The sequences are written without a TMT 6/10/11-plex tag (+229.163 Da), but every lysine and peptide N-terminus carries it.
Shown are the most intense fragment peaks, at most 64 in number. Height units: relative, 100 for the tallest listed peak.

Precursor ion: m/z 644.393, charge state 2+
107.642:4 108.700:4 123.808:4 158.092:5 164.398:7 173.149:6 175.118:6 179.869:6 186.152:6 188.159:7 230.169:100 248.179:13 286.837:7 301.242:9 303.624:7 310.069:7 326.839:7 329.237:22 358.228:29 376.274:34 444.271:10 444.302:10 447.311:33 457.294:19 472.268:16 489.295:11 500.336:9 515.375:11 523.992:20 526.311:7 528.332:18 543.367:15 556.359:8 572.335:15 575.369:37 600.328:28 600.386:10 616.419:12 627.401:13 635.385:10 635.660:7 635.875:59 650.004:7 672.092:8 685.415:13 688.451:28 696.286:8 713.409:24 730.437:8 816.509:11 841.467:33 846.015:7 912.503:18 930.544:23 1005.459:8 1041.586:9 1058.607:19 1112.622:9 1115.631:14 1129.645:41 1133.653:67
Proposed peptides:
1. QNQLQAK [very strong, 99%]
Elemental formula: C50[13C]8H100N14[15N]2O16; Calculated monoisotopic mass: 1286.7712 Da
Fragment matches: 376.27 is y1+; 447.31 is y2+; 575.37 is y3+; 688.45 is y4+; 816.51 is y5+; 930.54 is y6+; 358.23 is b1+; 472.27 is b2+; 600.33 is b3+; 713.41 is b4+; 841.47 is b5+; 912.50 is b6+; 444.27 is a2+; 572.34 is a3+; 685.42 is a4+; 635.39 is precursor-H2O++; 635.88 is precursor-NH3++; 230.17 is cleaved tag

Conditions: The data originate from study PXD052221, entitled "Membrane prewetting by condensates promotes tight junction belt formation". Origin (species): Canis lupus familiaris. The peptides result from digestion with trypsin. MS/MS acquired on Orbitrap Fusion Lumos.